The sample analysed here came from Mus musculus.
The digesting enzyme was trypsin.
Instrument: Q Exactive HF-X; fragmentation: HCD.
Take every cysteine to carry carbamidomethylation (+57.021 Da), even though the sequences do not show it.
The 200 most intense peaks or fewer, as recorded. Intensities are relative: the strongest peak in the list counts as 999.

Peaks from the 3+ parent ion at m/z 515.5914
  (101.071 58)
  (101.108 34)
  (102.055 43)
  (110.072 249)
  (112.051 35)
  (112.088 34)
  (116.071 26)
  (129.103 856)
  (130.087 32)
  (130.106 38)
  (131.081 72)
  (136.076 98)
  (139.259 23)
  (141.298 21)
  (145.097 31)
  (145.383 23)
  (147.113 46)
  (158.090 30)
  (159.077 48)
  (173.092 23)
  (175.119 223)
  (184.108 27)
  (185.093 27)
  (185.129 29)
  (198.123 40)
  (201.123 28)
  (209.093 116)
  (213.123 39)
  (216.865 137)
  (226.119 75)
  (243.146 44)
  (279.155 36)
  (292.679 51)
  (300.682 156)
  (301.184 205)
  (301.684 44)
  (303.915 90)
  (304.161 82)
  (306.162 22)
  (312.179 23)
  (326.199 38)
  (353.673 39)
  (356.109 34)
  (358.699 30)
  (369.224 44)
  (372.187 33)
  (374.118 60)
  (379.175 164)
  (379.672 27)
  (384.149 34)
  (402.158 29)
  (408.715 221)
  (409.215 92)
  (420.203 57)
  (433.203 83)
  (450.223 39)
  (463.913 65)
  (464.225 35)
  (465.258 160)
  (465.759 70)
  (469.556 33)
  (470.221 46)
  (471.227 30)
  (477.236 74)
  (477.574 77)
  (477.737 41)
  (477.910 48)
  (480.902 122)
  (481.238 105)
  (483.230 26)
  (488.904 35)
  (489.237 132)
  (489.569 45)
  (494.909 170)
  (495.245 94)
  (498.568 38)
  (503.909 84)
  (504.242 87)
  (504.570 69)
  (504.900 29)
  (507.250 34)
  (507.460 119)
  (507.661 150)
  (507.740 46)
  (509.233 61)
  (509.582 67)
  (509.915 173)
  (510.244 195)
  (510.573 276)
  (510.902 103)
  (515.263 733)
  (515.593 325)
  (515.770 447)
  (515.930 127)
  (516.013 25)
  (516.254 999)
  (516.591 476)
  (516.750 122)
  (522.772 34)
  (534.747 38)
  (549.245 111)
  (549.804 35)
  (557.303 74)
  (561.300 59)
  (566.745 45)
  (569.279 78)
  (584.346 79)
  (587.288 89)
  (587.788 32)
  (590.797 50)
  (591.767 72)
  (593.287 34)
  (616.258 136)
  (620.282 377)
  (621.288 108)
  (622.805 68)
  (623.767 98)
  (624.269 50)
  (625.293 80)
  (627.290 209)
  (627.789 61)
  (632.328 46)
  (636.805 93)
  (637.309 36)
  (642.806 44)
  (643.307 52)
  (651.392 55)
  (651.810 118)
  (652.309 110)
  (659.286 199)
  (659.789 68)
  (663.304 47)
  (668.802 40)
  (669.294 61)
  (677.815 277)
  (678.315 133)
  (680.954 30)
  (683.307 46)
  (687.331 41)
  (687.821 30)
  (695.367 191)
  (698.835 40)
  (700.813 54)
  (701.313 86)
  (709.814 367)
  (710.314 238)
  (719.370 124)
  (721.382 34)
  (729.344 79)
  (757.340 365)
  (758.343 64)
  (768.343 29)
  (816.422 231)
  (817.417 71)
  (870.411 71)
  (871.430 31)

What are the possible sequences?
NKEEDLPSAKEER
Confidence in the match: confident
Close rivals: none

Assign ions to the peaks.
imm(K)	101.108
imm(E)	102.055
imm(R-NH3)	112.088
y1-NH3	158.090
y1	175.119
b2-NH3	226.119
b2	243.146
y2	304.161
internal EED-H2O	356.109
b3	372.187
internal EED	374.118
y7^2	408.715
y7^2 isotope	409.215
y3	433.203
y8^2	465.258
y8^2 isotope	465.759
y12^3	477.574
y12^3 isotope	477.910
p-H2O^3	509.582
p-NH3^3	509.915
p^3	515.593
p^3 isotope	515.930
y9^2	522.772
y4	561.300
y10^2	587.288
y10^2 isotope	587.788
b5	616.258
y11-H2O^2	642.806
y11-NH3^2	643.307
y11^2	651.810
y11^2 isotope	652.309
y6	719.370
b6	729.344
y7	816.422